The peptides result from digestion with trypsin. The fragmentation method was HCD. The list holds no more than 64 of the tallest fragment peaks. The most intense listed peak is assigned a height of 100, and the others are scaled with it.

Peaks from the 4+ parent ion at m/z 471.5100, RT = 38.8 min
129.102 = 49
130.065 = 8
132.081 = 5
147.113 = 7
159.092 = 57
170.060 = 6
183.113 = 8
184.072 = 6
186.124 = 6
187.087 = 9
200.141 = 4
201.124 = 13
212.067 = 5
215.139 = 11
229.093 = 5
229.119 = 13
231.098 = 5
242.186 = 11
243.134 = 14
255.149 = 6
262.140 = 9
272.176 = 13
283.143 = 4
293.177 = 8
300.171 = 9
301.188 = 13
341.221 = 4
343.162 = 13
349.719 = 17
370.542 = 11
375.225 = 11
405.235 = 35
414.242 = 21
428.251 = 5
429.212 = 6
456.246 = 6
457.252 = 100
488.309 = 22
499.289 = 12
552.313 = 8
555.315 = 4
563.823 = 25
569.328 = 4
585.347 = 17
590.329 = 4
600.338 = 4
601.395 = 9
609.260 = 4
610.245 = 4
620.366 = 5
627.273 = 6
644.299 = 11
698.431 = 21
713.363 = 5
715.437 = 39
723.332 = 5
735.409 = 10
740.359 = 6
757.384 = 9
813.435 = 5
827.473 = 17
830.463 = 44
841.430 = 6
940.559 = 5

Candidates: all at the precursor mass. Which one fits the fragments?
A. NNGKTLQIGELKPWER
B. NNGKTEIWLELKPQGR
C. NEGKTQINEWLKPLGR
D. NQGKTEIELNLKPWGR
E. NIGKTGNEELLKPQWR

(B)

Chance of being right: 0.99
Assignments: imm W at 159.092 | internal-GK at 186.124 | b2-NH3 at 212.067 | internal-EI-CO at 215.139 | b2 at 229.093 | internal-TE at 231.098 | internal-LK at 242.186 | internal-EI at 243.134 | internal-IW-CO at 272.176 | internal-PQG at 283.143 | y5++ at 293.177 | internal-IW at 300.171 | y6++ at 349.719 | y7-H2O++ at 405.235 | y7++ at 414.242 | internal-EIW at 429.212 | y4 at 457.252 | y14+++ at 552.313 | y9++ at 563.823 | y5 at 585.347 | y15+++ at 590.329 | y10++ at 620.366 | b6-NH3 at 627.273 | b6 at 644.299 | y6 at 698.431 | y12++ at 735.409 | b7-NH3 at 740.359 | b7 at 757.384 | y7 at 827.473 | y8 at 940.559
Probable second peptide in the scan: LDNILLDK/2 at m/z 472.27, with y1 at 147.113 | b2 at 229.119 | y2 at 262.140 | b3 at 343.162 | y3 at 375.225 | b4 at 456.246 | y4 at 488.309 | b5 at 569.328 | y5 at 601.395 | y6 at 715.437 | y7 at 830.463